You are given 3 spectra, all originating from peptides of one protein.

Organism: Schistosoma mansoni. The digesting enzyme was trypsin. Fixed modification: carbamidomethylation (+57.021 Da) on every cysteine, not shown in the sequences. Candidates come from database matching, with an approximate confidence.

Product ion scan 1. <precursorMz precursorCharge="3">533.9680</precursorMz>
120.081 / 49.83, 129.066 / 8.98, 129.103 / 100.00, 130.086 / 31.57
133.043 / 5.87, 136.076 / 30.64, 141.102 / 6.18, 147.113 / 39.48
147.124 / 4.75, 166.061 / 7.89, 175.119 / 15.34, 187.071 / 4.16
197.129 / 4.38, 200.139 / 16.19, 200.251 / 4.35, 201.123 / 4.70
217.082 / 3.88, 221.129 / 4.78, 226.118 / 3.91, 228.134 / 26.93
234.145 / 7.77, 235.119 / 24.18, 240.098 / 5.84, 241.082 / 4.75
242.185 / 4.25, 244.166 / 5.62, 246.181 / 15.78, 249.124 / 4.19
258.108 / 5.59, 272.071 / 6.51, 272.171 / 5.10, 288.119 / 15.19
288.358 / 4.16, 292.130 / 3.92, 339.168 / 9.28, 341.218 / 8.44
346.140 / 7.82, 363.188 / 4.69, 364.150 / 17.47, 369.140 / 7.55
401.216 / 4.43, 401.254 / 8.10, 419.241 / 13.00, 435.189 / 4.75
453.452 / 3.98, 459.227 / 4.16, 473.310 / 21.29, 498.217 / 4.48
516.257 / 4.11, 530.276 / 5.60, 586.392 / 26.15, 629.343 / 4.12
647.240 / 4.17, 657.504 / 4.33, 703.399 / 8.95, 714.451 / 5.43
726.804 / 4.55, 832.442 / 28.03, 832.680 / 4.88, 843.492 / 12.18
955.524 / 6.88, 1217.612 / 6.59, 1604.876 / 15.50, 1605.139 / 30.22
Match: IKQCVQEQINIVK [99%]
Matched peaks: 129.103 is y1-H2O | 147.113 is y1 | 130.086 is y1-NH3 | 586.392 is y5 | 473.310 is y4 | 246.181 is y2 | 843.492 is y7 | 341.218 is internal-INI | 133.043 is immonium C(cam) | 530.276 is b4 | 714.451 is y6 | 242.185 is b2 | 629.343 is b5 | 516.257 is internal-KQCV

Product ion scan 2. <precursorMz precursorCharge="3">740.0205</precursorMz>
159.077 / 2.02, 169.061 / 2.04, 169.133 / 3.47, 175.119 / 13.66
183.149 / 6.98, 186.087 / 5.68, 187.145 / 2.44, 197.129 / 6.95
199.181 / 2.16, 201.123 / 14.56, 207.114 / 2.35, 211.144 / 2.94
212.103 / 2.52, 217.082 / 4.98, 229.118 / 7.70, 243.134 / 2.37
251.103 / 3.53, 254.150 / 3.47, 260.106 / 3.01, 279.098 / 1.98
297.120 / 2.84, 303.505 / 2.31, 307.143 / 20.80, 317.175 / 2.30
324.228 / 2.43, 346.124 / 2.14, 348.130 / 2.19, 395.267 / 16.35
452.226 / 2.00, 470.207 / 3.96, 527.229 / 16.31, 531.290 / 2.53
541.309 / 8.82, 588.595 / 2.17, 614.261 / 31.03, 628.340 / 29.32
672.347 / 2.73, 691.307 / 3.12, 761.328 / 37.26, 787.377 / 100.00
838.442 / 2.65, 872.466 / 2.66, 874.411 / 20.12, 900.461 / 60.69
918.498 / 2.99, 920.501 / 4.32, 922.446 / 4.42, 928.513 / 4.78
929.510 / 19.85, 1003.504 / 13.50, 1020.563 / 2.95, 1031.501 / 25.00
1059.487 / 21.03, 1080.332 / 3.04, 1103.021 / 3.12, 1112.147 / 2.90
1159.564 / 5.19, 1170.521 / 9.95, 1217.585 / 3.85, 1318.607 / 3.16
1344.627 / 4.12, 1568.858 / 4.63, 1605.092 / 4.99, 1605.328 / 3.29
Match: VRGEVMDLMQGQLFSGYCK [99%]
Matched peaks: 787.377 is b7 | 900.461 is b8 | 761.328 is y6 | 614.261 is y5 | 1031.501 is b9 | 1059.487 is y9 | 307.143 is y2 | 874.411 is y7 | 527.229 is y4 | 201.123 is internal-EV-CO | 1003.504 is a9 | 1170.521 is y10-NH3 | 541.309 is b5 | 229.118 is internal-EV | 186.087 is internal-QG | 1159.564 is b10 | 470.207 is y3 | 260.106 is internal-MQ | 672.347 is b6 | 872.466 is a8

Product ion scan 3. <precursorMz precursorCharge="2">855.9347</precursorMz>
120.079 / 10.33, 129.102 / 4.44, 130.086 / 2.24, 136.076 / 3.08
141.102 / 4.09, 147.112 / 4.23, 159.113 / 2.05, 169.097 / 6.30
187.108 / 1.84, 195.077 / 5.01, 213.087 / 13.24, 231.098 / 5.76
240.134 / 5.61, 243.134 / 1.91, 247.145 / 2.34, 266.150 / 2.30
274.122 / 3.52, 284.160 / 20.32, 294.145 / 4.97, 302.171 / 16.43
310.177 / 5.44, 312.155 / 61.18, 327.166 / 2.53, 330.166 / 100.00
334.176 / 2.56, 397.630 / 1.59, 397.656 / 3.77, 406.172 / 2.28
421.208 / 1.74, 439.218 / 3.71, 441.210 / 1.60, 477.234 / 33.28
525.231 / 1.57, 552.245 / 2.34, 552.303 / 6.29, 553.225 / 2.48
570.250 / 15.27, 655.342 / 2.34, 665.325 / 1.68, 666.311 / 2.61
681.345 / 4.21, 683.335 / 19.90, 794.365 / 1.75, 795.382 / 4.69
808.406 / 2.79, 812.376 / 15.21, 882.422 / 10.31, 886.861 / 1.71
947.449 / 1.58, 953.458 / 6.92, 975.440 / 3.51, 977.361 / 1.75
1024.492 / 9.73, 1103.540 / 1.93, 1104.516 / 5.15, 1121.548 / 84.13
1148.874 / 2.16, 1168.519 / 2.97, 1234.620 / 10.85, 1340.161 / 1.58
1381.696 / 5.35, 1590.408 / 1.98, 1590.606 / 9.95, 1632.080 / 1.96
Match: [Acetyl]-TSVFLPAASNEIEYK [99%]
Matched peaks: 330.166 is b3 | 1121.548 is y10 | 312.155 is b3-H2O | 477.234 is b4 | 302.171 is a3 | 570.250 is internal-PAASNE | 213.087 is b2-H2O | 1234.620 is y11 | 120.079 is immonium F | 882.422 is y7 | 1024.492 is y9 | 953.458 is y8 | 169.097 is internal-PA | 552.303 is y4 | 231.098 is b2 | 240.134 is internal-PAA | 310.177 is y2 | 1381.696 is y12 | 1104.516 is y10-NH3 | 795.382 is y6 | 129.102 is y1-H2O | 147.112 is y1 | 681.345 is y5 | 141.102 is internal-PA-CO | 439.218 is y3 | 136.076 is immonium Y | 334.176 is internal-SVF | 327.166 is internal-PAAS | 247.145 is internal-VF | 130.086 is y1-NH3 | 159.113 is internal-SV-CO | 1103.540 is y10-H2O | 243.134 is internal-EI | 187.108 is internal-SV | 421.208 is y3-H2O | 441.210 is internal-PAASN

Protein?
Putative l-lactate dehydrogenase (G4VRF8).

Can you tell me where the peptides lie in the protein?
TSVFLPAASNEIEYK (2-16), VRGEVMDLMQGQLFSGYCK (54-72), IKQCVQEQINIVK (311-323).

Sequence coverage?
14%, that is 47 of 327 residues.